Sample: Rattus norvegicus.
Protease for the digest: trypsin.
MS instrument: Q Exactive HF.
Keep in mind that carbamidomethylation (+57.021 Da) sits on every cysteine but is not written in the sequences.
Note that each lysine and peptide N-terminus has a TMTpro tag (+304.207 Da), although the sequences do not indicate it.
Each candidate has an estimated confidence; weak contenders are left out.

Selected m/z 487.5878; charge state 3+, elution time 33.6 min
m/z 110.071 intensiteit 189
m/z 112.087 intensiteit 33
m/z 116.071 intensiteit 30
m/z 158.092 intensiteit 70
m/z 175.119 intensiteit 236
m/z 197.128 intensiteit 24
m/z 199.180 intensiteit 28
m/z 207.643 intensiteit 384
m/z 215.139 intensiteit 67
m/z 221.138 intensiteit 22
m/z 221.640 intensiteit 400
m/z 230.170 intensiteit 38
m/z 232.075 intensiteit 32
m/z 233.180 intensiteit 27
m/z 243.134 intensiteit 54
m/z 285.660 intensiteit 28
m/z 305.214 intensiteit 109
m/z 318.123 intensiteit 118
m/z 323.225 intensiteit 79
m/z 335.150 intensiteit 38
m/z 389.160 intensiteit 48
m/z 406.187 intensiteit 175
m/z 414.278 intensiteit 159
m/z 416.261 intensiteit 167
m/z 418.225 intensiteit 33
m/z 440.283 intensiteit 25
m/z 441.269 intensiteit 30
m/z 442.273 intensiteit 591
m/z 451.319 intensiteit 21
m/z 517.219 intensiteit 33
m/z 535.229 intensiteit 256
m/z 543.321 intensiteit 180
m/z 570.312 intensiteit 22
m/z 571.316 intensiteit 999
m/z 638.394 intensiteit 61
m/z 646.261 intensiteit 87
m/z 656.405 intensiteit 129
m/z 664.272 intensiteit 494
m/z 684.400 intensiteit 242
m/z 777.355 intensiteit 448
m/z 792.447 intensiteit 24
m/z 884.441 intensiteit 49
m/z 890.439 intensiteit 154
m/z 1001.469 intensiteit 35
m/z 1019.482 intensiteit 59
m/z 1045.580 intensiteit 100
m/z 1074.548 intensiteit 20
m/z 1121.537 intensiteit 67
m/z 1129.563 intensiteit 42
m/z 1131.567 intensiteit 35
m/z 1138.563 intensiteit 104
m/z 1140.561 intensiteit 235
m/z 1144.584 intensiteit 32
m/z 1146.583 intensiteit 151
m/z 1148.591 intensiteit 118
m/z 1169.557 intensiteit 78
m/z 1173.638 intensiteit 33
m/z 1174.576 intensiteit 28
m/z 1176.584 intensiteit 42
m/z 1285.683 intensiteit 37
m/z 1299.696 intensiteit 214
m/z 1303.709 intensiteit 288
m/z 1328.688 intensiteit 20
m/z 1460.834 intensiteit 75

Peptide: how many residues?
Length: 9 residues.

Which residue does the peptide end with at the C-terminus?
Residue: arginine (R).

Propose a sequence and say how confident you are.
1. HELLEEACR	confident, 99%

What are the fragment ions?
110.071 imm(H), 112.087 imm(R-NH3), 158.092 y1-NH3, 175.119 y1, 215.139 internal EL-CO, 221.640 b1^2+, 232.075 internal AC, 243.134 internal EL, 305.214 intact tag, 318.123 y2-NH3, 335.150 y2, 389.160 y3-NH3, 406.187 y3, 414.278 a1, 442.273 b1, 517.219 y4-H2O, 535.229 y4, 543.321 a2, 571.316 b2, 646.261 y5-H2O, 656.405 a3, 664.272 y5, 684.400 b3, 777.355 y6, 890.439 y7, 1001.469 y8-H2O, 1019.482 y8

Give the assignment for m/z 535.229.
m/z 535.229 = y4; the last 4 residues (EACR), charge 1+.

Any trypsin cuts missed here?
None were missed.

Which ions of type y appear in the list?
y1, y2, y3, y4, y5, y6, y7 and y8.